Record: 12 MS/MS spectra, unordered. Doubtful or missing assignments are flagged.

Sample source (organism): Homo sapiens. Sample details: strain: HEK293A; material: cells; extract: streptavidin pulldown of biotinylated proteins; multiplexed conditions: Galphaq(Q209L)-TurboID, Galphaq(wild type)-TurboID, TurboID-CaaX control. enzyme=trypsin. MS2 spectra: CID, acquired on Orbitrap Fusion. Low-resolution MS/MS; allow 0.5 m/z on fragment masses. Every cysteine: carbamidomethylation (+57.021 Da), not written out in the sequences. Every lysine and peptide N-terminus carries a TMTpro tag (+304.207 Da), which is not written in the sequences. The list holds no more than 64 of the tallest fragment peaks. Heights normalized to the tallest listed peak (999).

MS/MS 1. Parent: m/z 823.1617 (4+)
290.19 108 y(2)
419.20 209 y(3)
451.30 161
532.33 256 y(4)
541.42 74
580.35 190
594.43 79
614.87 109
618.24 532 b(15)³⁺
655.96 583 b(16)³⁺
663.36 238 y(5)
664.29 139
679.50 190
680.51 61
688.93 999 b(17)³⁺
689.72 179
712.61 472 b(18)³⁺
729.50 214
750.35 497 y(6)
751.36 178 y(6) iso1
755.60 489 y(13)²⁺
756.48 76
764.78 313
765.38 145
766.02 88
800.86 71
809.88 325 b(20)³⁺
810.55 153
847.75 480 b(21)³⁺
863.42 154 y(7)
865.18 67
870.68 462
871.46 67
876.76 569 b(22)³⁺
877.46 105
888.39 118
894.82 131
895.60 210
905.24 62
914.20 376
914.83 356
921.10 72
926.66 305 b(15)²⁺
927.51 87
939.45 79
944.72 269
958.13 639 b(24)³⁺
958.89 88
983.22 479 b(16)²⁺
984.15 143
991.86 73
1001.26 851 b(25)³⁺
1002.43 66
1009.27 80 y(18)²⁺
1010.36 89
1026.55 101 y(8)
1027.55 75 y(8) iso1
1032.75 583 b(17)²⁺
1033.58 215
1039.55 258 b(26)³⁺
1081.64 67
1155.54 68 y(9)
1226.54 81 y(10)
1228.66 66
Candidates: {"SNHAEAAQCLVHSAALVAEYLSMLEDR": "probable"}
Molecular formula: C134[13C]7H226N38[15N]2O46S2
Calculated mass: 3288.6192 Da
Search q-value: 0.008

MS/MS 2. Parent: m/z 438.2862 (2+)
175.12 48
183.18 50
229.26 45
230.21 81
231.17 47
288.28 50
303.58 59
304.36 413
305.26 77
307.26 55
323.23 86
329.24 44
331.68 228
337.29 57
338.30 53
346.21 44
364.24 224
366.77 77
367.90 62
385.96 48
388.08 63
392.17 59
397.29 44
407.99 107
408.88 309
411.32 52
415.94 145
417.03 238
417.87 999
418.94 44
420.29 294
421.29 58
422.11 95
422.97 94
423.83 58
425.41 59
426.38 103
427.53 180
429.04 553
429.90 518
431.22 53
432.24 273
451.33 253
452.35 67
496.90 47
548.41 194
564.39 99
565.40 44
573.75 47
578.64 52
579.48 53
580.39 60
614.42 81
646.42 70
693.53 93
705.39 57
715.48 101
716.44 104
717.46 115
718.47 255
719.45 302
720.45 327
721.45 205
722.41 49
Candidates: no confident match

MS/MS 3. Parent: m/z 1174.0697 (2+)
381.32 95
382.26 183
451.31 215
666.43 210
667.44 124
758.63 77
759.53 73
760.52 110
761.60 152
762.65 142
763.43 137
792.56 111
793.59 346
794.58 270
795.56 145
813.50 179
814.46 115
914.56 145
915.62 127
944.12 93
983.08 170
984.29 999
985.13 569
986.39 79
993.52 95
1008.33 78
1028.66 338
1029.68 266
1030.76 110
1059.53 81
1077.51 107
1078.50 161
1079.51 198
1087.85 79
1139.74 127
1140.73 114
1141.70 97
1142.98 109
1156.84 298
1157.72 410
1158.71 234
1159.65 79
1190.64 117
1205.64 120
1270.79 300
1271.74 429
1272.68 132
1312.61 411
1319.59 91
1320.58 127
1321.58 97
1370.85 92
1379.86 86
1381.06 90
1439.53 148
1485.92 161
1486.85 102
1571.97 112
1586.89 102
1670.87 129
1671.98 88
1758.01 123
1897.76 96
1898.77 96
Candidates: not identified

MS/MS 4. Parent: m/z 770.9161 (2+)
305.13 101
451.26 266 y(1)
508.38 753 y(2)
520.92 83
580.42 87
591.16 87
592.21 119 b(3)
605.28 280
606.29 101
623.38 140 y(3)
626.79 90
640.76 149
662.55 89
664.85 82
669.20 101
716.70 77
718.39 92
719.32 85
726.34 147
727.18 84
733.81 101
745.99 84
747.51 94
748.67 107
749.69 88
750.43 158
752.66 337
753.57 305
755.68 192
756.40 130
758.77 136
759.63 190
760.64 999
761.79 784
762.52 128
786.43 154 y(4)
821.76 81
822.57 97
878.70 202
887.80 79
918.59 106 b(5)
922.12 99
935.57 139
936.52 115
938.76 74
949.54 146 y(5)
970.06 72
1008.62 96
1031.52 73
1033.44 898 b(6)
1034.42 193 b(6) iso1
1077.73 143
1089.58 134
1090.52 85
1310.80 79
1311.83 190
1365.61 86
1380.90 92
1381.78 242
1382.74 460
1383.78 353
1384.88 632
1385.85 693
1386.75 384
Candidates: {"GTEYYDGK": "likely"}

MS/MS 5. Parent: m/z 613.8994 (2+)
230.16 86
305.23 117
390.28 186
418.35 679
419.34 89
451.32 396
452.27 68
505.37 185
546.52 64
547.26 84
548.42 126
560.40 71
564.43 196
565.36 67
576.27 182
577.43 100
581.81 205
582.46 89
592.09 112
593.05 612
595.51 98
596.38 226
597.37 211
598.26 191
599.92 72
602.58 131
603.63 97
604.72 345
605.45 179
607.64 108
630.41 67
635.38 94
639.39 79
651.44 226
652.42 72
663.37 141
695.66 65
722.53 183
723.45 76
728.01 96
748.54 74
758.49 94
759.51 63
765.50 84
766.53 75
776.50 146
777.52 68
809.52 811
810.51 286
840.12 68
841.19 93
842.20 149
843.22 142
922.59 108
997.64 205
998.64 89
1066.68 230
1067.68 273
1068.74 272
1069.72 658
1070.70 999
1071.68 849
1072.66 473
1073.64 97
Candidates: unknown

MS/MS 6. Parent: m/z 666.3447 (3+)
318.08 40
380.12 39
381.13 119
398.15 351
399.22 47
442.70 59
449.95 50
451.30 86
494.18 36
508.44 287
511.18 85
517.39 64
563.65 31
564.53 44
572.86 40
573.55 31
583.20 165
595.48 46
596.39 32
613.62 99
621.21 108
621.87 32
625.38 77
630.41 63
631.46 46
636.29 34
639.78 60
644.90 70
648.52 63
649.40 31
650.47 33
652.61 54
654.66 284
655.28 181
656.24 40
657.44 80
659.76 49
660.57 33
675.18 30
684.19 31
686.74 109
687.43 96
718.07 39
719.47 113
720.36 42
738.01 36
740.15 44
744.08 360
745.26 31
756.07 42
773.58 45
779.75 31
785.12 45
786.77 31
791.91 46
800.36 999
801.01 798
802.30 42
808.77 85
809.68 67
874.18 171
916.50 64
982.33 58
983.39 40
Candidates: unidentified

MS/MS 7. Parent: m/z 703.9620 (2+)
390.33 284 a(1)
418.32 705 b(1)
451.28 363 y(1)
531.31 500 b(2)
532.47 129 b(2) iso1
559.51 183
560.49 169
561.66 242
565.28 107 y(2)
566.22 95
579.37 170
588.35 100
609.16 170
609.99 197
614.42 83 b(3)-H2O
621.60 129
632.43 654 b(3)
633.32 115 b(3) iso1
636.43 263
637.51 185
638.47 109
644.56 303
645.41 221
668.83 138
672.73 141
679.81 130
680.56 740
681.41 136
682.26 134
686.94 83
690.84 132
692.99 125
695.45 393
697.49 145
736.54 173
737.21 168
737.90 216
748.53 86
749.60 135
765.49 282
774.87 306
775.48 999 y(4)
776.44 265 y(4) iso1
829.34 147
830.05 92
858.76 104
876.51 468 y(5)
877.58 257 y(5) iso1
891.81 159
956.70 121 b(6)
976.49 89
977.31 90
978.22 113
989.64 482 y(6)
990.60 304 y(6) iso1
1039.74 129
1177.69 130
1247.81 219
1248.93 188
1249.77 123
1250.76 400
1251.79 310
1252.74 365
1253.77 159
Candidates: {"IITPLNK": "likely"}

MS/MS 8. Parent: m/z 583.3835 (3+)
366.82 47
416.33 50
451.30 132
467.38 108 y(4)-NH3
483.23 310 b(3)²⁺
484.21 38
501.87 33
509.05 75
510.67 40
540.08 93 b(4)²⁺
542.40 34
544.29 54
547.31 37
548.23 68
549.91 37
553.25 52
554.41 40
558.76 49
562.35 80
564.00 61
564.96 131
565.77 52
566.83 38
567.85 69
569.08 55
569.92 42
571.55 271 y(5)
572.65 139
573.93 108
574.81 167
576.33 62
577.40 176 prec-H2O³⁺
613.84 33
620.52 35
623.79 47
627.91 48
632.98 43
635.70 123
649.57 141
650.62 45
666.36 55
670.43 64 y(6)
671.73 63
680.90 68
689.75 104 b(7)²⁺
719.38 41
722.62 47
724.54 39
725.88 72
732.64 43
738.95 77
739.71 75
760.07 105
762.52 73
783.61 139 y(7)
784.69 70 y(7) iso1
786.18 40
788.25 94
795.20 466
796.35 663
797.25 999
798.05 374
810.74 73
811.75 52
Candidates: {"LKDIVSLVPR": "likely"}

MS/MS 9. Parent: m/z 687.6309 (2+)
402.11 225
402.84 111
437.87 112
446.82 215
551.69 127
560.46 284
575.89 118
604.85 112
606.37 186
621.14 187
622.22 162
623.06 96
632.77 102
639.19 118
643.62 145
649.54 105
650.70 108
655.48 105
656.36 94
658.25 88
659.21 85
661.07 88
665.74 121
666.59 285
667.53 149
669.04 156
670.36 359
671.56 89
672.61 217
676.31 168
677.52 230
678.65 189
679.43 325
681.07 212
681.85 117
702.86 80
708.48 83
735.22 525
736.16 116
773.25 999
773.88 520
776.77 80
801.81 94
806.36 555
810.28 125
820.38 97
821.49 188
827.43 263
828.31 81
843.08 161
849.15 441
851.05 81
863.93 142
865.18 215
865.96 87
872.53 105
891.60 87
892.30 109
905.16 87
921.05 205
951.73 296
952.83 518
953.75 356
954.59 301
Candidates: no confident match

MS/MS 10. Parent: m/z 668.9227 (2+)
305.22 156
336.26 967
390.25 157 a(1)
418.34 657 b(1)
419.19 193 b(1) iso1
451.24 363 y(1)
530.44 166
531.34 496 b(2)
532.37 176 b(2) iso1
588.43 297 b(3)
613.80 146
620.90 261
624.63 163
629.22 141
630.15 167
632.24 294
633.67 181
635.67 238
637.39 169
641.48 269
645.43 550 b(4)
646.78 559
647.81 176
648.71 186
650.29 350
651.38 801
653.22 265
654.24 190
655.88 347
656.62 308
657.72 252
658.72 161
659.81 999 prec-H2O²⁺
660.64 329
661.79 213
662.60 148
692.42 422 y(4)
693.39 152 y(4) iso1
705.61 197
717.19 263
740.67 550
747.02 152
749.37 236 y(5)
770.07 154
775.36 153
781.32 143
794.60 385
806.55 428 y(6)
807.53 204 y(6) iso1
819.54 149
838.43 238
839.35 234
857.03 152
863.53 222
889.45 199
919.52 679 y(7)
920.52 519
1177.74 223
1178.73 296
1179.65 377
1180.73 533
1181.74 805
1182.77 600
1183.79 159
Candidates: {"LLGGPGSK": "likely"}

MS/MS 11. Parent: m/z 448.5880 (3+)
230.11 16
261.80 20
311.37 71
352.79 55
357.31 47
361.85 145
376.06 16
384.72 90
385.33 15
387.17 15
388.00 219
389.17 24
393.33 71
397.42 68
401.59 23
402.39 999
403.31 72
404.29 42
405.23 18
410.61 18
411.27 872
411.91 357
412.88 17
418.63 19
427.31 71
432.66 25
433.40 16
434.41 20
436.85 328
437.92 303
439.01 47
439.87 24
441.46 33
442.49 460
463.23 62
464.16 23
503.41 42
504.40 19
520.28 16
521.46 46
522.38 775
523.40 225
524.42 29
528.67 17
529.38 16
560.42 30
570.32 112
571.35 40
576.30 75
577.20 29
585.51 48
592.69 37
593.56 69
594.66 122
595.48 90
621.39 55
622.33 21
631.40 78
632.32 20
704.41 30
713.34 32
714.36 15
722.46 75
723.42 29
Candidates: no reliable match

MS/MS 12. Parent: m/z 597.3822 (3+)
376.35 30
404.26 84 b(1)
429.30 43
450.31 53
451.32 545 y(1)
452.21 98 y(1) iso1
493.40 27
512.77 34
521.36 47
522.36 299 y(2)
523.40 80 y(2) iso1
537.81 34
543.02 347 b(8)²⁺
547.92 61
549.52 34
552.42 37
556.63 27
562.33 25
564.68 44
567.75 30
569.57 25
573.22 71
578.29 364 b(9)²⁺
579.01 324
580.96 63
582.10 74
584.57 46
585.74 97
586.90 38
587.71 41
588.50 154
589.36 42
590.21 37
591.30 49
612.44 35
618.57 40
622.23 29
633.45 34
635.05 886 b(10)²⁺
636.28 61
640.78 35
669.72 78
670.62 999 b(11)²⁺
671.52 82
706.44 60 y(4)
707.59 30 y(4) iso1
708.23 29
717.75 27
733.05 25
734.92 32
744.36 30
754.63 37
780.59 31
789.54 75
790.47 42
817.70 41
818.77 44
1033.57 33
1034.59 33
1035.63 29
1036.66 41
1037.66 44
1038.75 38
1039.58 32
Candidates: {"VTIPAAQVALAK": "likely"}